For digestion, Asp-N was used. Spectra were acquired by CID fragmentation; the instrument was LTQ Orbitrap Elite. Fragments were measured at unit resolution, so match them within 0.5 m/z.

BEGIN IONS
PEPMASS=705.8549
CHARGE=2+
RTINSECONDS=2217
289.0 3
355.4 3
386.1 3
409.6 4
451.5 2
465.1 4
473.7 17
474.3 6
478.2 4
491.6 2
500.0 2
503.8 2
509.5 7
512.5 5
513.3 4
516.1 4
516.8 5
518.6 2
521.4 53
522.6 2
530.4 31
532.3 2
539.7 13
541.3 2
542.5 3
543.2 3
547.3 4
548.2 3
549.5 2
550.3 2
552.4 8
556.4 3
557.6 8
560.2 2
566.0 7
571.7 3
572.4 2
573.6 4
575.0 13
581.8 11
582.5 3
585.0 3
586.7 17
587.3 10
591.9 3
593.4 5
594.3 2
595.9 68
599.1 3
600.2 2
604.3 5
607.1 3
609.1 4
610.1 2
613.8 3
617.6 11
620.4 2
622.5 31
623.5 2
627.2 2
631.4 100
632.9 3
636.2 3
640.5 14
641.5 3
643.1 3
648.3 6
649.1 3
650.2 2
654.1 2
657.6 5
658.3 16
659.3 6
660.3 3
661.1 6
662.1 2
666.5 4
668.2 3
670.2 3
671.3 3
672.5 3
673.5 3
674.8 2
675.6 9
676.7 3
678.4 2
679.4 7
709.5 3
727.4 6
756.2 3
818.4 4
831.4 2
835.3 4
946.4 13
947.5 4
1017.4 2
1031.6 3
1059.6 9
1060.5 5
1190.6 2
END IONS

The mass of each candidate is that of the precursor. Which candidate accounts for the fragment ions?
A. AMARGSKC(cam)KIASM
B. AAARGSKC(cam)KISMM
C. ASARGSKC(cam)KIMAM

C, which is ASARGSKC(cam)KIMAM. b and y ions with a match: 8 for A, 7 for B and 16 for C.

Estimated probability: 0.99
Identified fragments:
m/z 386.1: b4
m/z 465.1: y4
m/z 473.7: b9^2
m/z 521.4: b10-H2O^2
m/z 530.4: b6 or b10^2
m/z 593.4: y5
m/z 594.3: y5 13C
m/z 595.9: b11^2
m/z 622.5: b12-H2O^2
m/z 631.4: b12^2
m/z 658.3: b7
m/z 659.3: b7 13C
m/z 818.4: b8
m/z 946.4: b9
m/z 947.5: b9 13C
m/z 1059.6: b10
m/z 1060.5: b10 13C
m/z 1190.6: b11